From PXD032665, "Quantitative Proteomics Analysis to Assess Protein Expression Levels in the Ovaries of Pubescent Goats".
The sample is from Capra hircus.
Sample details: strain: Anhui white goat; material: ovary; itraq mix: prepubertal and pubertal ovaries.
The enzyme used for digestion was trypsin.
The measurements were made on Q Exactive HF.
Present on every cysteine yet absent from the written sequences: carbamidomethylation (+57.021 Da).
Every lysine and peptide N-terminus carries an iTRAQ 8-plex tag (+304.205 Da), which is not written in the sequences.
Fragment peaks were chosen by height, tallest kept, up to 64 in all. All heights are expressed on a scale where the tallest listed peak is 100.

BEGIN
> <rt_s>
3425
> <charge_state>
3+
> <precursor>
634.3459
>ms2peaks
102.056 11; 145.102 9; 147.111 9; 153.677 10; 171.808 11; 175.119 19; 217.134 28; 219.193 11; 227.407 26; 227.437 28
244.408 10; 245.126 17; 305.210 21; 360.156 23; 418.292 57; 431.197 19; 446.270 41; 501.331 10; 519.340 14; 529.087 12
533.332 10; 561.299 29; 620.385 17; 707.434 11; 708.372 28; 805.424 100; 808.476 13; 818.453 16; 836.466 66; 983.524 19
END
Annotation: immonium E = 102.056 | y1 = 175.119 | y2-NH3 = 245.126 | whole tag = 305.210 | internal-PFD = 360.156 | b1 = 418.292 | y4 = 446.270 | b2-H2O = 501.331 | b2 = 519.340 | y5 = 561.299 | b3 = 620.385 | b4 = 707.434 | y6 = 708.372 | y7 = 805.424 | a5 = 808.476 | b5-H2O = 818.453 | b5 = 836.466 | b6 = 983.524
Possible sequences: {"ITTSEFLPFDALSR": "secure"}
Chemical formula: C80[13C]7H137N20[15N]O26
Cleavages seen: 11 of 13
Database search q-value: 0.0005
Precursor neutral mass: 1900.016 Da